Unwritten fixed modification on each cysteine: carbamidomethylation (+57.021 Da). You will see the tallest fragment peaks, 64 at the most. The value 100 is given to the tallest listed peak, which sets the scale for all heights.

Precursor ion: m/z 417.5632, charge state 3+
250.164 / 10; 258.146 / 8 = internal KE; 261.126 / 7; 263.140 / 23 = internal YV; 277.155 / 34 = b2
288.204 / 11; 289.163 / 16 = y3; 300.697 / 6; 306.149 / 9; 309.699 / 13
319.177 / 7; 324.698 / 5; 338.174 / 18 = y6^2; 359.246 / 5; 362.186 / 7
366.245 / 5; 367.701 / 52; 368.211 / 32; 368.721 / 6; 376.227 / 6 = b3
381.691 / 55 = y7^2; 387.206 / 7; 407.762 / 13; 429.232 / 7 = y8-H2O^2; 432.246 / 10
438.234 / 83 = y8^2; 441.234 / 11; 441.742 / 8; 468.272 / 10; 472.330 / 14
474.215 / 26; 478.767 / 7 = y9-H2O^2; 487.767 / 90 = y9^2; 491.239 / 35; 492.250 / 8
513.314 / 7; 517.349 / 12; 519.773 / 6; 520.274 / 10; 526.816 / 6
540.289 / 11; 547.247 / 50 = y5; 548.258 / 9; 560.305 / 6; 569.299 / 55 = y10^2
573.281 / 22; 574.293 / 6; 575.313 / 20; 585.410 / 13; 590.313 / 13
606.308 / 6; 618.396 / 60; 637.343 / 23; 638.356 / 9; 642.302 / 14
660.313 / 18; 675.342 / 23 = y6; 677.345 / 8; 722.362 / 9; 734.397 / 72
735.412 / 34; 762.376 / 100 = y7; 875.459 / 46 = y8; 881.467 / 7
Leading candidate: IYVLSKEEGGR
Confidence: very high, 99%
Chemical formula: C55H91N15O18
Error: +0.9 ppm
Intensity explained: 46%
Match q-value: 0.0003

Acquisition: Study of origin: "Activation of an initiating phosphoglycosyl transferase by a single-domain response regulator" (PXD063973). The sample is from Myxococcus xanthus DK 1622. The sample: strain: DK1622 background; material: cells. Proteolytic enzyme: trypsin. Fragmentation was carried out by HCD, with Orbitrap Exploris 480 as the instrument.